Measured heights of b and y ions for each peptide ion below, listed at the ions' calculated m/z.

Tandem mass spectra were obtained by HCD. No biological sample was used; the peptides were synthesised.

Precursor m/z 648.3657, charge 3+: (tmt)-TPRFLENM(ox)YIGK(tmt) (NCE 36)
m/z: 273.694 | ab: 1 | label: y3^2+
m/z: 292.690 | ab: 13 | label: b3^2+
m/z: 331.218 | ab: 19 | label: b1
m/z: 366.224 | ab: 2 | label: b4^2+
m/z: 376.276 | ab: 20 | label: y1
m/z: 422.766 | ab: 3 | label: b5^2+
m/z: 433.297 | ab: 100 | label: y2
m/z: 487.287 | ab: 20 | label: b6^2+
m/z: 544.309 | ab: 20 | label: b7^2+
m/z: 546.381 | ab: 58 | label: y3
m/z: 584.372 | ab: 1 | label: b3
m/z: 617.826 | ab: 10 | label: b8^2+
m/z: 699.358 | ab: 6 | label: b9^2+
m/z: 709.445 | ab: 32 | label: y4
m/z: 755.900 | ab: 2 | label: b10^2+
m/z: 806.940 | ab: 4 | label: y11^2+
m/z: 856.480 | ab: 2 | label: y5
m/z: 970.523 | ab: 2 | label: y6
m/z: 973.567 | ab: 6 | label: b6
m/z: 1087.610 | ab: 7 | label: b7
m/z: 1234.645 | ab: 1 | label: b8

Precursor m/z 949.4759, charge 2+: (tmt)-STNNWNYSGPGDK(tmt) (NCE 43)
m/z: 317.202 | ab: 42 | label: b1
m/z: 376.276 | ab: 100 | label: y1
m/z: 418.250 | ab: 21 | label: b2
m/z: 532.293 | ab: 34 | label: b3
m/z: 548.324 | ab: 5 | label: y3
m/z: 645.377 | ab: 31 | label: y4
m/z: 646.336 | ab: 55 | label: b4
m/z: 702.398 | ab: 23 | label: y5
m/z: 789.430 | ab: 19 | label: y6
m/z: 832.415 | ab: 12 | label: b5
m/z: 946.458 | ab: 20 | label: b6
m/z: 952.494 | ab: 7 | label: y7
m/z: 1066.537 | ab: 4 | label: y8
m/z: 1109.521 | ab: 2 | label: b7

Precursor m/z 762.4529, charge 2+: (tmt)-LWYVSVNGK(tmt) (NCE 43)
m/z: 343.254 | ab: 100 | label: b1
m/z: 376.276 | ab: 19 | label: y1
m/z: 433.297 | ab: 29 | label: y2
m/z: 529.334 | ab: 61 | label: b2
m/z: 547.340 | ab: 39 | label: y3
m/z: 646.409 | ab: 15 | label: y4
m/z: 692.397 | ab: 51 | label: b3
m/z: 733.441 | ab: 38 | label: y5
m/z: 791.465 | ab: 21 | label: b4
m/z: 832.509 | ab: 19 | label: y6
m/z: 878.497 | ab: 17 | label: b5
m/z: 977.566 | ab: 3 | label: b6
m/z: 995.572 | ab: 15 | label: y7
m/z: 1091.609 | ab: 3 | label: b7
m/z: 1181.652 | ab: 10 | label: y8

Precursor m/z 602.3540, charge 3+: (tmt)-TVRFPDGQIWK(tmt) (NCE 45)
m/z: 293.697 | ab: 44 | label: b3^2+
m/z: 331.218 | ab: 41 | label: b1
m/z: 367.232 | ab: 4 | label: b4^2+
m/z: 376.276 | ab: 82 | label: y1
m/z: 415.758 | ab: 3 | label: b5^2+
m/z: 430.286 | ab: 36 | label: b2
m/z: 473.271 | ab: 46 | label: b6^2+
m/z: 488.277 | ab: 2 | label: y6^2+
m/z: 501.782 | ab: 11 | label: b7^2+
m/z: 562.355 | ab: 100 | label: y2
m/z: 565.811 | ab: 23 | label: b8^2+
m/z: 586.387 | ab: 12 | label: b3
m/z: 622.353 | ab: 2 | label: b9^2+
m/z: 675.439 | ab: 22 | label: y3
m/z: 733.456 | ab: 1 | label: b4
m/z: 737.922 | ab: 1 | label: y10^2+
m/z: 803.498 | ab: 3 | label: y4
m/z: 830.509 | ab: 2 | label: b5
m/z: 860.519 | ab: 19 | label: y5
m/z: 945.536 | ab: 32 | label: b6
m/z: 975.546 | ab: 7 | label: y6
m/z: 1002.557 | ab: 13 | label: b7
m/z: 1072.599 | ab: 10 | label: y7
m/z: 1130.616 | ab: 16 | label: b8
m/z: 1219.667 | ab: 2 | label: y8
m/z: 1243.700 | ab: 3 | label: b9
m/z: 1429.779 | ab: 2 | label: b10

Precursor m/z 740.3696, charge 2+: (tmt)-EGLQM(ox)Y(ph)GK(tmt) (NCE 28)
m/z: 359.213 | ab: 100 | label: b1
m/z: 376.276 | ab: 16 | label: y1
m/z: 416.234 | ab: 25 | label: b2
m/z: 433.297 | ab: 18 | label: y2
m/z: 529.318 | ab: 50 | label: b3
m/z: 561.267 | ab: 6 | label: y7^2+
m/z: 657.377 | ab: 39 | label: b4
m/z: 676.327 | ab: 14 | label: y3
m/z: 804.412 | ab: 5 | label: b5
m/z: 823.362 | ab: 18 | label: y4
m/z: 1047.442 | ab: 3 | label: b6
m/z: 1064.505 | ab: 7 | label: y6
m/z: 1104.463 | ab: 3 | label: b7
m/z: 1121.526 | ab: 25 | label: y7

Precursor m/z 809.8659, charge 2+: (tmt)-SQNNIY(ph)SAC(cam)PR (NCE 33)
m/z: 175.119 | ab: 59 | label: y1
m/z: 272.172 | ab: 100 | label: y2
m/z: 317.202 | ab: 37 | label: b1
m/z: 432.202 | ab: 24 | label: y3
m/z: 445.261 | ab: 33 | label: b2
m/z: 503.239 | ab: 11 | label: y4
m/z: 559.304 | ab: 23 | label: b3
m/z: 590.271 | ab: 16 | label: y5
m/z: 673.347 | ab: 30 | label: b4
m/z: 786.431 | ab: 32 | label: b5
m/z: 833.301 | ab: 21 | label: y6
m/z: 946.385 | ab: 14 | label: y7
m/z: 1029.460 | ab: 12 | label: b6
m/z: 1060.428 | ab: 14 | label: y8
m/z: 1116.492 | ab: 6 | label: b7
m/z: 1174.471 | ab: 19 | label: y9
m/z: 1187.530 | ab: 18 | label: b8
m/z: 1302.530 | ab: 4 | label: y10
m/z: 1347.560 | ab: 33 | label: b9

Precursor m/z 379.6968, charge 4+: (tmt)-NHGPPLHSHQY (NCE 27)
m/z: 182.081 | ab: 47 | label: y1
m/z: 241.140 | ab: 78 | label: b2^2+
m/z: 269.650 | ab: 100 | label: b3^2+
m/z: 318.177 | ab: 66 | label: b4^2+
m/z: 336.148 | ab: 12 | label: y5^2+
m/z: 344.213 | ab: 62 | label: b1
m/z: 423.245 | ab: 31 | label: b6^2+
m/z: 445.569 | ab: 14 | label: b10^3+
m/z: 481.272 | ab: 16 | label: b2
m/z: 491.775 | ab: 27 | label: b7^2+
m/z: 518.254 | ab: 12 | label: y9^2+
m/z: 535.291 | ab: 15 | label: b8^2+
m/z: 538.294 | ab: 74 | label: b3
m/z: 671.290 | ab: 18 | label: y5
m/z: 845.483 | ab: 20 | label: b6
m/z: 881.426 | ab: 24 | label: y7

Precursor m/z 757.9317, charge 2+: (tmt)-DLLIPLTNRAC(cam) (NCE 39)
m/z: 179.048 | ab: 10 | label: y1
m/z: 250.086 | ab: 5 | label: y2
m/z: 345.197 | ab: 78 | label: b1
m/z: 406.187 | ab: 4 | label: y3
m/z: 458.281 | ab: 68 | label: b2
m/z: 520.230 | ab: 4 | label: y4
m/z: 571.365 | ab: 100 | label: b3
m/z: 621.277 | ab: 5 | label: y5
m/z: 633.393 | ab: 15 | label: b9^2+
m/z: 668.911 | ab: 2 | label: b10^2+
m/z: 684.449 | ab: 56 | label: b4
m/z: 734.361 | ab: 3 | label: y6
m/z: 781.502 | ab: 2 | label: b5
m/z: 831.414 | ab: 51 | label: y7
m/z: 894.586 | ab: 4 | label: b6
m/z: 944.498 | ab: 12 | label: y8
m/z: 1057.582 | ab: 8 | label: y9
m/z: 1109.677 | ab: 1 | label: b8
m/z: 1170.666 | ab: 14 | label: y10